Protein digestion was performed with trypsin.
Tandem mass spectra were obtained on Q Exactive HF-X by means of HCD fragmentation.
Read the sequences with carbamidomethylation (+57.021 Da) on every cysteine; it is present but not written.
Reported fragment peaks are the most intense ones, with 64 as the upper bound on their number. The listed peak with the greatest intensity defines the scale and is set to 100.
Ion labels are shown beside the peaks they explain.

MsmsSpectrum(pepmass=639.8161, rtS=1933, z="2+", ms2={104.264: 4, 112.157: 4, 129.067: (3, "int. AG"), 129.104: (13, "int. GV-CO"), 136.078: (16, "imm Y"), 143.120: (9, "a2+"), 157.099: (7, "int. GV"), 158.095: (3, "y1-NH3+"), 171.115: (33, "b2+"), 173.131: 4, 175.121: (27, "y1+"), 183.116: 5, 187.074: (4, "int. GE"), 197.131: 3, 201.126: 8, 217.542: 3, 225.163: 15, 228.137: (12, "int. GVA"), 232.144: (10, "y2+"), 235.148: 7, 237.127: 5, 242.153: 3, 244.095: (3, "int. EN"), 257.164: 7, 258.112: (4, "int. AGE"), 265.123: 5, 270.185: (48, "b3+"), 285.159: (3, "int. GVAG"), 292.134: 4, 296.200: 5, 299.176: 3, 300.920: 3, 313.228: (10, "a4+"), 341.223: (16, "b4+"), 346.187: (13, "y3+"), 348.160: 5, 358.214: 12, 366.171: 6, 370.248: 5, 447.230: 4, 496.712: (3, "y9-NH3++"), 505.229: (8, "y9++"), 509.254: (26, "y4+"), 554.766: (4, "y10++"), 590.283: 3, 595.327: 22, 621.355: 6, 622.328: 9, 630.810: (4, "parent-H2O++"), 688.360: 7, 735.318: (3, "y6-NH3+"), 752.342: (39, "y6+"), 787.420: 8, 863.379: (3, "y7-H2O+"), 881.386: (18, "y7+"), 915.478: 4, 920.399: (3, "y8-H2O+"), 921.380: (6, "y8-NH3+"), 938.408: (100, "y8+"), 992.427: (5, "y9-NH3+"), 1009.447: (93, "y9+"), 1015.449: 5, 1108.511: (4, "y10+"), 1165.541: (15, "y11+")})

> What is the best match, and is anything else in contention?
  LGVAGENEYNGR - 0.99